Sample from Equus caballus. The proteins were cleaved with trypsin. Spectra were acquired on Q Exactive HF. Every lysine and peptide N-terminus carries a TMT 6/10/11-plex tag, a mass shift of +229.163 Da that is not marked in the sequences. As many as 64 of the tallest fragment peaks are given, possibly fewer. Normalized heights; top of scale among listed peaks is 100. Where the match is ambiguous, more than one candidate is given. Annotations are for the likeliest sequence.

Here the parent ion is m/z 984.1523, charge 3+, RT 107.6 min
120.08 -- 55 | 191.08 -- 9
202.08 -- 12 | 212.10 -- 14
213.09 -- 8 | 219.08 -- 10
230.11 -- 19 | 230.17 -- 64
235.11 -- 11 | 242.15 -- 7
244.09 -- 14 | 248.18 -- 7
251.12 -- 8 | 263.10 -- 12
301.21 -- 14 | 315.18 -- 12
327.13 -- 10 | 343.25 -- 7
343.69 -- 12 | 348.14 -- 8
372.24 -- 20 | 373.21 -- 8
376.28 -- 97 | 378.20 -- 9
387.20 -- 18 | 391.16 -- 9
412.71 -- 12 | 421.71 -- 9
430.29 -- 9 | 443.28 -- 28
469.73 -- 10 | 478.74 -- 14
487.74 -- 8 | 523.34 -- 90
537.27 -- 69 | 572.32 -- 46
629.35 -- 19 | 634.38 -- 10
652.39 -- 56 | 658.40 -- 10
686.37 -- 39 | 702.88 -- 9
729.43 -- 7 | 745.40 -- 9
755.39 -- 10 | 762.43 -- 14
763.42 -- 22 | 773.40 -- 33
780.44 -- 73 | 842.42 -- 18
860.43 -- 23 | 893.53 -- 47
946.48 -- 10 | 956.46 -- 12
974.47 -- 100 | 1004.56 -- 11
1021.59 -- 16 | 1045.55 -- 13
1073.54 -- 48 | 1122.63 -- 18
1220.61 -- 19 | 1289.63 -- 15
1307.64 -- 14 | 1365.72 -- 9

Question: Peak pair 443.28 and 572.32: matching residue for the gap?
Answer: The difference is 129.04, which corresponds to glutamate (E), residue mass 129.04.

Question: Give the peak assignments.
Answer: y1 (376.28) | y2 (523.34) | y3 (652.39) | y4 (780.44) | y5 (893.53) | y6 (1021.59) | y7 (1122.63) | y9 (1365.72) | b1 (301.21) | b2 (372.24) | b3 (443.28) | b4 (572.32) | b5 (629.35) | b6 (686.37) | b7 (773.40) | b8 (860.43) | b9 (974.47) | b10 (1073.54) | b11 (1220.61) | b12 (1307.64) | y3-H2O (634.38) | y4-H2O (762.43) | y4-NH3 (763.42) | y6-NH3 (1004.56) | b7-H2O (755.39) | b8-H2O (842.42) | b9-H2O (956.46) | b12-H2O (1289.63) | a7 (745.40) | a9 (946.48) | a10 (1045.55) | internal-SM-CO (191.08) | internal-SN (202.08) | internal-QT-H2O (212.10) | internal-SM (219.08) | internal-QT (230.11) | internal-FS (235.11) | internal-QI (242.15) | internal-DQ (244.09) | internal-FD (263.10) | internal-FDQ (391.16) | imm. F (120.08) | cleaved tag (230.17)

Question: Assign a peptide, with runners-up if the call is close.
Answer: AAAEGGSSNVFSMFDQTQIQEFK, probability 99%

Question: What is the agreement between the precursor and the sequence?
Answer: With a calculated m/z of 984.1601, the error comes to -7.9 ppm.